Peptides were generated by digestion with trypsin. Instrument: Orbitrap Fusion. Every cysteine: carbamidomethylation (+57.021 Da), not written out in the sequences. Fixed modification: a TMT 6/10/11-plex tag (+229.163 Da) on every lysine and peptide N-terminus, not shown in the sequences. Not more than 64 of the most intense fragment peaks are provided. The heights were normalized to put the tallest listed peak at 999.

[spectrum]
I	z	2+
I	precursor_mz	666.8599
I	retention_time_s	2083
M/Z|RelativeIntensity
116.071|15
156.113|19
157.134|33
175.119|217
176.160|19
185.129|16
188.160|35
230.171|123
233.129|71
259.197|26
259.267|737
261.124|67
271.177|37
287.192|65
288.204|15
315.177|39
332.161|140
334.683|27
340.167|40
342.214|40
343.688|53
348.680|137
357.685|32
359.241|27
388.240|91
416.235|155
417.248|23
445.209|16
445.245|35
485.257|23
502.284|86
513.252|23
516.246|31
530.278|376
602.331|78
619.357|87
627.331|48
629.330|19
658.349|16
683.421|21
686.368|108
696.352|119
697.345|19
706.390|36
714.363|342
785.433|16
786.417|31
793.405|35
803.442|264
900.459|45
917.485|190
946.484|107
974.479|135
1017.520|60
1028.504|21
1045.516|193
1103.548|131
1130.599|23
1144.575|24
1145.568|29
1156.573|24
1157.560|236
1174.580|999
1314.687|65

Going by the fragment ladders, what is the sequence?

Neutral mass 1331.705 Da (precursor m/z 666.8599, 2+).

y series read C-terminus first; origin at water plus a proton (19.018):
y1 175.119: +156.101 = R
y2 288.204: +113.085 = L/I
y3 359.241: +71.037 = A
y5 619.357: +260.116 = a gap that may be L/I + M(+15.99), or P + Y (this step gives no order)
y6 706.390: +87.033 = S
y7 803.442: +97.052 = P
y8 917.485: +114.043 = N
Delta (MH+ - last y): 415.23 = a gap that may be W, or A + D, or E + G, after taking off the terminal +229.16 (this step gives no order)

Reading from the N-terminal end, the b series starts at a proton (1.007):
b1 287.192: +286.185 = G with the terminal +229.16
b2 416.235: +129.043 = E
b3 530.278: +114.043 = N
b4 627.331: +97.053 = P
b5 714.363: +87.032 = S
b7 974.479: +260.116 = a gap that may be L/I + M(+15.99), or P + Y (this step gives no order)
b8 1045.516: +71.037 = A
Spacing between the final b ion and MH+ minus water: 269.19 = a gap that may be L/I + R (this step gives no order)

So far the sequence reads GENPS[260.116 Da]ALR, with masses in place of the unread parts. Mass does not tell L from I, so L stands for either.

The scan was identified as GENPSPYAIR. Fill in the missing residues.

260.116 = PY (calculated 260.116)
Peptide mass: 1331.704 Da (calculated).

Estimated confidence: confident
What each peak is: 175.119 is y1 | 288.204 is y2 | 359.241 is y3 | 619.357 is y5 | 706.390 is y6 | 803.442 is y7 | 917.485 is y8 | 287.192 is b1 | 416.235 is b2 | 530.278 is b3 | 627.331 is b4 | 714.363 is b5 | 974.479 is b7 | 1045.516 is b8 | 271.177 is y2-17 | 342.214 is y3-17 | 602.331 is y5-17 | 785.433 is y7-18 | 786.417 is y7-17 | 900.459 is y8-17 | 513.252 is b3-17 | 696.352 is b5-18 | 793.405 is b6-18 | 259.197 is a1 | 388.240 is a2 | 502.284 is a3 | 686.368 is a5 | 946.484 is a7 | 1017.520 is a8 | 658.349 is prec-17^2+ | 157.134 is internal AI-28 | 185.129 is internal AI | 233.129 is internal PY-28 | 261.124 is internal PY | 332.161 is internal PYA | 445.209 is internal PSPY | 445.245 is internal PYAI | 516.246 is internal PSPYA | 629.330 is internal PSPYAI | 230.171 is tag ion